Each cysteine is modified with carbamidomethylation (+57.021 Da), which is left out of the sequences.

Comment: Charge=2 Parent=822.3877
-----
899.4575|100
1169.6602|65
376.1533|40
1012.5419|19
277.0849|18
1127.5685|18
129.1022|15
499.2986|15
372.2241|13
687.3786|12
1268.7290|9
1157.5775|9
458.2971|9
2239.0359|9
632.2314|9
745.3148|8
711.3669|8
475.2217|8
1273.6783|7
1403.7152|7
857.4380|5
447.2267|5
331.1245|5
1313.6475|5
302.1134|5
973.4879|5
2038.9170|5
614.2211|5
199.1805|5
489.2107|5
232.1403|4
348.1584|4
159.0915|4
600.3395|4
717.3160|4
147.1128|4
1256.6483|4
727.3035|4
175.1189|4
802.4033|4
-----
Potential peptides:
1) AGSDWDLPDSTPGIGR - 99%
Monoisotopic mass: 1642.7587 Da; Bonds covered: 9 of 15; Observed mass: 1642.761 Da; Order not fixed by the main ion series: A1-D4, S10-T11, P12-I14
Peak labels: {"159.0915": "imm(W)", "175.1189": "y_1", "232.1403": "y_2", "302.1134": "internal-DW", "331.1245": "b_4", "499.2986": "y_5", "614.2211": "b_6-H2O", "632.2314": "b_6", "687.3786": "y_7", "717.3160": "a_7", "727.3035": "b_7-H2O", "745.3148": "b_7", "802.4033": "y_8", "899.4575": "y_9", "1012.5419": "y_10", "1127.5685": "y_11", "1313.6475": "y_12"}

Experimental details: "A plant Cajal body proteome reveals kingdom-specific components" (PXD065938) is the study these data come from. Material from Nicotiana benthamiana was analysed. Digest: trypsin. Processing: isotope clusters collapsed and converted to charge 1; other peaks left as measured.